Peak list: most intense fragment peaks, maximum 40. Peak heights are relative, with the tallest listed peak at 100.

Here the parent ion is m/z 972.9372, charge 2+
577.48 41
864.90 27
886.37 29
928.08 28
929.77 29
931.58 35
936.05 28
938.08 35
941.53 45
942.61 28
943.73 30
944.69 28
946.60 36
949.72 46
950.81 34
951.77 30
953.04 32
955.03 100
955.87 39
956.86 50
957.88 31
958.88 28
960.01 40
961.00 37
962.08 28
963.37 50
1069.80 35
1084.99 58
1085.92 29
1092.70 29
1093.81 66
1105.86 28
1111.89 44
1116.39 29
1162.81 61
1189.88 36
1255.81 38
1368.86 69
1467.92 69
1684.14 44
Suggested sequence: [Gln->pyro-Glu]-QWLEDQGHDYIVTDDK [90%]
Calculated mass: 1943.8537 Da | Precursor mass error: +3.1 ppm | Matched intensity: 21% | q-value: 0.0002 | Measured neutral mass: 1943.860 Da
Identified fragments:
1368.86,b11
1467.92,b12
1162.81,y10
577.48,y5
1255.81,b10
1092.70,b9
1105.86,y9

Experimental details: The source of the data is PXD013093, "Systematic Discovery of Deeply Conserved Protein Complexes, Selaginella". The material is from Selaginella moellendorffii. Sample details: run type: fraction series; material: green tissue; extract: native protein extract, size exclusion chromatography; fraction: SEC fraction 20. Protein digestion was performed with trypsin. Recorded on Orbitrap Fusion Lumos. Fragment masses are of low resolution, good to about 0.5 m/z.